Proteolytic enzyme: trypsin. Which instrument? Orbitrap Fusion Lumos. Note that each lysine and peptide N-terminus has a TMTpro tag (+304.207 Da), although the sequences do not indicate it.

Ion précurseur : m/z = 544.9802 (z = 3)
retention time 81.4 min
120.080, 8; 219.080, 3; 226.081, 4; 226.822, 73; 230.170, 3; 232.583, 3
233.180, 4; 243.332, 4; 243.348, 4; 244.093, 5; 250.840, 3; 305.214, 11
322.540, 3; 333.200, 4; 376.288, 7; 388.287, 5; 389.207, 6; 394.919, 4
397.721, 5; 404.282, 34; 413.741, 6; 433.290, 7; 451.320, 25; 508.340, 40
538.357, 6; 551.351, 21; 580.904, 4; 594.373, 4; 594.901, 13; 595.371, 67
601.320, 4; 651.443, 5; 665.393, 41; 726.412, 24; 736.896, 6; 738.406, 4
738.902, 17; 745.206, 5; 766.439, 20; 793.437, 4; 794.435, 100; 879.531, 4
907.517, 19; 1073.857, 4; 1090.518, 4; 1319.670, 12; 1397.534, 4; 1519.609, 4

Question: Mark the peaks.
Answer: 120.080 -> immonium F, 219.080 -> internal-MS, 226.081 -> internal-NE-H2O, 244.093 -> internal-NE, 305.214 -> cleaved tag, 376.288 -> a1, 404.282 -> b1, 451.320 -> y1, 508.340 -> y2, 551.351 -> b2, 595.371 -> y3, 665.393 -> b3, 726.412 -> y4, 766.439 -> a4, 794.435 -> b4, 907.517 -> b5

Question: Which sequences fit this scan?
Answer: VFNELMSGK
Reliability: very strong

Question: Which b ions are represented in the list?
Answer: b1, b2, b3, b4 and b5.